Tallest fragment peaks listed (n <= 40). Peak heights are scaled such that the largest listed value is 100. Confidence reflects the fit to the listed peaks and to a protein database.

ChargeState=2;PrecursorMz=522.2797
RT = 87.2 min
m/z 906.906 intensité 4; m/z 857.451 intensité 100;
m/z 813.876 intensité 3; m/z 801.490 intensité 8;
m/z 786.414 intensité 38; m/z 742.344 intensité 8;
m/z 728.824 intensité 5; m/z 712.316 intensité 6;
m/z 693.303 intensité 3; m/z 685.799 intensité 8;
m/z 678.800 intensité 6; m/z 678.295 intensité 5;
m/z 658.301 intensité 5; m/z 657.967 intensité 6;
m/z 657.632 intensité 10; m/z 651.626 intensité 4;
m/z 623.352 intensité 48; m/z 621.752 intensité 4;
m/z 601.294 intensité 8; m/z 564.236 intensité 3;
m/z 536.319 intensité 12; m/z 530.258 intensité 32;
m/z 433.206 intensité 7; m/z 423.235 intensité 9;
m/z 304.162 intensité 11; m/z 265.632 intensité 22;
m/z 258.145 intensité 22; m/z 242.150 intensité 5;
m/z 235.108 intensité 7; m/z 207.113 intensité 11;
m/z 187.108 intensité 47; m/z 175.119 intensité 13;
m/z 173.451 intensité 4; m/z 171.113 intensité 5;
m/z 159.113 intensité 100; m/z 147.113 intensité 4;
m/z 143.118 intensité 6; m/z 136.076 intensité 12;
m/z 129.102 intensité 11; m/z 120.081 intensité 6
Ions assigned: 120.081: imm F, 136.076: imm Y, 143.118: int. VA-CO, 159.113: a2, 171.113: int. VA, 175.119: y1, 187.108: b2, 207.113: int. AY-CO, 235.108: int. AY, 258.145: b3, 423.235: y3, 536.319: y4, 623.352: y5, 786.414: y6, 857.451: y7
Best match: SVAYSITFR - 0.99
Elemental formula: C48H74N12O14
Precursor mass error: +0.1 ppm
Intensity explained: 69%
Bond coverage: 6 of 8
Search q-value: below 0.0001

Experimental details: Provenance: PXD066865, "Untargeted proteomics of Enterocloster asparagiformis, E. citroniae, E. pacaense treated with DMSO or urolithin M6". Recorded for this sample: material: cell lysate; treatment: vehicle (DMSO); time: 4 h. Protease for the digest: trypsin. Spectra from Orbitrap Fusion.